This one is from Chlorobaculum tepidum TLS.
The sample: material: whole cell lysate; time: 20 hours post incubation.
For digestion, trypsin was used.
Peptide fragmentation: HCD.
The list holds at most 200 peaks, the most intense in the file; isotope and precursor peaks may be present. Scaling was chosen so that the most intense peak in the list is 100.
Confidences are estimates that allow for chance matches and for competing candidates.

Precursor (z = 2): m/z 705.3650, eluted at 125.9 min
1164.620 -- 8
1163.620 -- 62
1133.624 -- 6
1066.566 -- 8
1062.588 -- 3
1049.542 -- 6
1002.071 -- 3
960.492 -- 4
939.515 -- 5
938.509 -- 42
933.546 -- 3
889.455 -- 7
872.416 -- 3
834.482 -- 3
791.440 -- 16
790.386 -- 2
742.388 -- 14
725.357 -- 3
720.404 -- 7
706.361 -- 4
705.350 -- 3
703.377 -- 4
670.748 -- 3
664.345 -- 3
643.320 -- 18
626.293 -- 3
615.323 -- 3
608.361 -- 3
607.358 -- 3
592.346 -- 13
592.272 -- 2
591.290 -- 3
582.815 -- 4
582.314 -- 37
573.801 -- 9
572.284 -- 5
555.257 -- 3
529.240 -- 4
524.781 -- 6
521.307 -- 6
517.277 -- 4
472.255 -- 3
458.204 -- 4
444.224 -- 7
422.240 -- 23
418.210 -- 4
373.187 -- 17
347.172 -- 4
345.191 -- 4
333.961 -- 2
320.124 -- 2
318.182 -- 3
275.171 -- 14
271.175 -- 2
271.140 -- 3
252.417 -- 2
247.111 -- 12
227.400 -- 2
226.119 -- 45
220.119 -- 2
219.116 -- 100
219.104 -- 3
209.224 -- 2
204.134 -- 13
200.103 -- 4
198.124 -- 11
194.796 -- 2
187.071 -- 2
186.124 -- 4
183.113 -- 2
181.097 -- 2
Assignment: M(+15.99)VPQFAQAVFAGK
Conf.: secure
Calculated mass: 1408.7173 Da; Error: -1.3 ppm; Matched intensity: 80%; Backbone bonds with an ion: 10 of 12; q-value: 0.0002; From protein: Peptidyl-prolyl cis-trans isomerase, PpiC-type (CT0203, Q8KFW7); Species: Chlorobaculum tepidum; Observed mass: 1408.715 Da; Residues the ladder does not order: M1-V2, G12-K13
Fragment ions:
b2-CH4SO	183.113
y2-H2O	186.124
internal PQ-CO	198.124
internal AQ	200.103
y2	204.134
a2	219.116
a2+i	220.119
internal PQ	226.119
b2	247.111
internal AQA	271.140
y3	275.171
internal AVF	318.182
internal QFA	347.172
internal PQF	373.187
internal FAQA	418.210
y4	422.240
internal PQFA	444.224
internal VPQF	472.255
y5	521.307
internal PQFAQ	572.284
y11-NH3(2+)	573.801
y11(2+)	582.314
y11(2+)+i	582.815
y6	592.346
internal PQFAQA	643.320
y7-NH3	703.377
y7	720.404
y8	791.440
y9	938.509
y9+i	939.515
y10-NH3	1049.542
y10	1066.566
y11	1163.620
y11+i	1164.620